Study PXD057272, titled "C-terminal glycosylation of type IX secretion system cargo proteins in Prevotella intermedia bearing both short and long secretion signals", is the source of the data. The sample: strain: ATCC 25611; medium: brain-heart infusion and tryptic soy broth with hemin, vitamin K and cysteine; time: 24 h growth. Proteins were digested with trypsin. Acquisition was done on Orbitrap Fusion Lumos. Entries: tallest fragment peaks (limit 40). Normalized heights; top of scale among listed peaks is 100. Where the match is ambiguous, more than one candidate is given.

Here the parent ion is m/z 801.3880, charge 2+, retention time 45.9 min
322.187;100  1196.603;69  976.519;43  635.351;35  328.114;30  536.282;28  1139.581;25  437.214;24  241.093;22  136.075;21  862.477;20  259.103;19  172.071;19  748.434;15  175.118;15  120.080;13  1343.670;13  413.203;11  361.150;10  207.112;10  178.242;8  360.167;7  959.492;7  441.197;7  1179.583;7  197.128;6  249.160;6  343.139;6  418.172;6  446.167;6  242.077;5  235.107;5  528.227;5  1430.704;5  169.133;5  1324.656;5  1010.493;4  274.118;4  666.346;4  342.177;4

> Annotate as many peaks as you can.
y2 322.187
y10 1196.603
y8 976.519
y5 635.351
y4 536.282
y9 1139.581
y3 437.214
b3-H2O 241.093
imm(Y) 136.075
y7 862.477
b3 259.103
b2 172.071
y6 748.434
y1 175.118
imm(F) 120.080
y11 1343.670
internal SF-CO 207.112
y8-NH3 959.492
y10-NH3 1179.583
b5-NH3 446.167
b3-NH3 242.077
internal SF 235.107
y12 1430.704
internal NNL 342.177

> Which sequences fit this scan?
GNSFGYNNLVVDFR - 99%